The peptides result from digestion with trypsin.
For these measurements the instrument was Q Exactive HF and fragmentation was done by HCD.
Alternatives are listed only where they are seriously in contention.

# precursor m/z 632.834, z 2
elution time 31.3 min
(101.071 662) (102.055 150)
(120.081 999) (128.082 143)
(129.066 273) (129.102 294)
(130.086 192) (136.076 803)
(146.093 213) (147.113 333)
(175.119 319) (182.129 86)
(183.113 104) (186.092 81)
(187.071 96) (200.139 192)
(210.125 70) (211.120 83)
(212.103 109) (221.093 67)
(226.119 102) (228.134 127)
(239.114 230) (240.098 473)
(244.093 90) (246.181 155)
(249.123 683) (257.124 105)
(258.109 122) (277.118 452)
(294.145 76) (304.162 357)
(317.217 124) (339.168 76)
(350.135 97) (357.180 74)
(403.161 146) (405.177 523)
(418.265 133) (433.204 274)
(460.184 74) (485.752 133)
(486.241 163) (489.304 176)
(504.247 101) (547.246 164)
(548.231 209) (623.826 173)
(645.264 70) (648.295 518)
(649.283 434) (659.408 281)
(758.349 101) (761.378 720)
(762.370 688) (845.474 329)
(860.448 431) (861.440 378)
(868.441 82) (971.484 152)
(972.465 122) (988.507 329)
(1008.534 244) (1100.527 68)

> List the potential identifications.
QQYGEGIATAVK
Confidence: firm

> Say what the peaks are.
101.071 a1
102.055 imm. E
129.102 y1-H2O
130.086 y1-NH3
136.076 imm. Y
147.113 y1
239.114 b2-H2O
240.098 b2-NH3
244.093 internal GEG
246.181 y2
257.124 b2
317.217 y3
350.135 internal YGE
357.180 internal GEGI
403.161 b3-NH3
418.265 y4
460.184 b4-NH3
489.304 y5
623.826 precursor-H2O++
645.264 b6-H2O
659.408 y7
758.349 b7-H2O
845.474 y9
1008.534 y10
1100.527 b11-H2O

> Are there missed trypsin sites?
Missed sites: 0.

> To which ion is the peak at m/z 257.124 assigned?
The peak at m/z 257.124 is assigned to b2, which represents the first 2 residues (QQ), charge 1+.

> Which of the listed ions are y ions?
y1, y2, y3, y4, y5, y7, y9 and y10.

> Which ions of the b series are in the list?
b2.